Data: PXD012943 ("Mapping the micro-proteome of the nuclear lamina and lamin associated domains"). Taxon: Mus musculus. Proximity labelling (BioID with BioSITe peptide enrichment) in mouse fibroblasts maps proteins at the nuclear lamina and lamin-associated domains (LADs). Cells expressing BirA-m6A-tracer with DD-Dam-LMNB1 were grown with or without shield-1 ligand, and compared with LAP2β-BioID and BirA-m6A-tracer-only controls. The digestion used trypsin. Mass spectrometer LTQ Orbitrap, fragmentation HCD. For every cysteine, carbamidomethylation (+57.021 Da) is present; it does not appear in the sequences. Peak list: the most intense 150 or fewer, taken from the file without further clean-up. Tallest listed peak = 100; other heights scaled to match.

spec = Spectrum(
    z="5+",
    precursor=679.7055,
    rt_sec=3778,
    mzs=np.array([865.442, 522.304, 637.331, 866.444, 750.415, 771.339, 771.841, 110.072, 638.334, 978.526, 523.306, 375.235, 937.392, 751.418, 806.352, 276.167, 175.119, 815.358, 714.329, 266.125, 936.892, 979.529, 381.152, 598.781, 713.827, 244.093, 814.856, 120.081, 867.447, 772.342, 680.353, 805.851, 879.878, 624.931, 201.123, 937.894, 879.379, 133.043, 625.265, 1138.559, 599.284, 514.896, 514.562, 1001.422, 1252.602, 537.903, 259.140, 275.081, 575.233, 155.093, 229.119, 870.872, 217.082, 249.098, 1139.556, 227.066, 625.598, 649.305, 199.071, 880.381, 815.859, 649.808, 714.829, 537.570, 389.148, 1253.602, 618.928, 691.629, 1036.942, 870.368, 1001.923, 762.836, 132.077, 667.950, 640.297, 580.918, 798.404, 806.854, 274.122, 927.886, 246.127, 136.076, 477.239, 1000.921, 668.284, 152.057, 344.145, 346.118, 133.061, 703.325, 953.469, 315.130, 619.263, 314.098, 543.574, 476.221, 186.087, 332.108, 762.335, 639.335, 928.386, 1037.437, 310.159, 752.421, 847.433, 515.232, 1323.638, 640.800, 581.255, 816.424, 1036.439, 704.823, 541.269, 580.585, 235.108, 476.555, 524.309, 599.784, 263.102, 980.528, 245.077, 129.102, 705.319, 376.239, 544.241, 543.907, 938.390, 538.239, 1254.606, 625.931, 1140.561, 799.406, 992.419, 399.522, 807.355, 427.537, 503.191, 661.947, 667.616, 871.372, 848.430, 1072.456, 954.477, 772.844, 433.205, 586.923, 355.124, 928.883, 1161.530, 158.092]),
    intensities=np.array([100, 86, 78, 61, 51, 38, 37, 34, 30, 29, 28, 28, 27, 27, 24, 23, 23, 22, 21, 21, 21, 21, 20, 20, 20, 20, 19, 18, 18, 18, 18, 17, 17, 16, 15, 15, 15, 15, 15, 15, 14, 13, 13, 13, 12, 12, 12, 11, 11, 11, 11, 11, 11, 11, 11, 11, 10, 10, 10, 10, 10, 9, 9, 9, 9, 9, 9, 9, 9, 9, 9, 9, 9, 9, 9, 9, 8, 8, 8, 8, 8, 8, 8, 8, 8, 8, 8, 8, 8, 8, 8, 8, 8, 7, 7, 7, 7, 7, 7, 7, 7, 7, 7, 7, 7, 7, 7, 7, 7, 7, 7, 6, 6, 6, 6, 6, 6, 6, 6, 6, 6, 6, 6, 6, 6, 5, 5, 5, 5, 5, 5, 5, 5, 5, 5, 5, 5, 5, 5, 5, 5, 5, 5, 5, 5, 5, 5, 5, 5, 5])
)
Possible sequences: {"HQDGHKLHGADTEDSEDQAANCLDLDFVTR": "very high, 99%"}
Modifications: only the fixed ones
Bond coverage: 25 of 29
From protein: Myb-binding protein 1A (Mybbp1a, Q7TPV4)
Species: Mus musculus
Precursor neutral mass: 3393.491 Da
Stretches of unproven order: H1-Q2, G4-H5, L7-H8, G9-A10
Ions assigned: {"175.119": "y1", "276.167": "y2", "375.235": "y3", "522.304": "y4", "637.331": "y5", "750.415": "y6", "865.442": "y7", "978.526": "y8", "1138.559": "y9", "1252.602": "y10", "1323.638": "y11", "266.125": "b2", "381.152": "b3", "575.233": "b5", "703.325": "b6", "953.469": "b8", "477.239": "b8++", "541.269": "b10++", "598.781": "b11++", "399.522": "b11+++", "649.305": "b12++", "433.205": "b12+++", "713.827": "b13++", "476.221": "b13+++", "771.339": "b14++", "514.562": "b14+++", "814.856": "b15++", "543.574": "b15+++", "879.379": "b16++", "936.892": "b17++", "624.931": "b17+++", "1000.921": "b18++", "667.616": "b18+++", "1036.439": "b19++", "158.092": "y1-NH3", "259.140": "y2-NH3", "847.433": "y7-H2O", "249.098": "b2-NH3", "798.404": "b7-H2O", "640.297": "b12-H2O++", "704.823": "b13-H2O++", "762.335": "b14-H2O++", "805.851": "b15-H2O++", "870.368": "b16-H2O++", "870.872": "b16-NH3++", "927.886": "b17-H2O++", "186.087": "int(AN)", "199.071": "int(DT-H2O)", "201.123": "int(VT)", "217.082": "int(DT)", "227.066": "int(ED-H2O)", "229.119": "int(LD)", "235.108": "int(DF-CO)", "244.093": "int(QD)", "245.077": "int(ED)", "246.127": "int(CL-CO)", "263.102": "int(DF)", "274.122": "int(CL)", "275.081": "int(NC)", "314.098": "int(EDS-H2O)", "315.130": "int(DQA)", "332.108": "int(EDS)", "344.145": "int(DLD)", "346.118": "int(ANC)", "389.148": "int(CLD)", "503.191": "int(NCLD)", "110.072": "imm(H)", "120.081": "imm(F)", "133.043": "imm(C(cam))", "376.239": "y3 isotope", "476.555": "b13+++ isotope", "514.896": "b14+++ isotope", "515.232": "b14+++ 2nd isotope", "523.306": "y4 isotope", "524.309": "y4 2nd isotope", "543.907": "b15+++ isotope", "544.241": "b15+++ 2nd isotope", "599.284": "b11++ isotope", "599.784": "b11++ 2nd isotope", "625.265": "b17+++ isotope", "625.598": "b17+++ 2nd isotope", "625.931": "b17+++ 3rd isotope", "638.334": "y5 isotope", "639.335": "y5 2nd isotope", "640.800": "b12-H2O++ isotope", "649.808": "b12++ isotope", "667.950": "b18+++ isotope", "668.284": "b18+++ 2nd isotope", "705.319": "b13-H2O++ isotope", "714.329": "b13++ isotope", "714.829": "b13++ 2nd isotope", "751.418": "y6 isotope", "752.421": "y6 2nd isotope", "762.836": "b14-H2O++ isotope", "771.841": "b14++ isotope", "772.342": "b14++ 2nd isotope", "772.844": "b14++ 3rd isotope", "799.406": "b7-H2O isotope", "806.352": "b15-H2O++ isotope", "806.854": "b15-H2O++ 2nd isotope", "807.355": "b15-H2O++ 3rd isotope", "815.358": "b15++ isotope", "815.859": "b15++ 2nd isotope", "848.430": "y7-H2O isotope", "866.444": "y7 isotope", "867.447": "y7 2nd isotope", "871.372": "b16-NH3++ isotope", "879.878": "b16++ isotope", "880.381": "b16++ 2nd isotope", "928.386": "b17-H2O++ isotope", "928.883": "b17-H2O++ 2nd isotope", "937.392": "b17++ isotope", "937.894": "b17++ 2nd isotope", "938.390": "b17++ 3rd isotope", "954.477": "b8 isotope", "979.529": "y8 isotope", "980.528": "y8 2nd isotope", "1001.422": "b18++ isotope", "1001.923": "b18++ 2nd isotope", "1036.942": "b19++ isotope", "1037.437": "b19++ 2nd isotope", "1139.556": "y9 isotope", "1140.561": "y9 2nd isotope", "1253.602": "y10 isotope", "1254.606": "y10 2nd isotope"}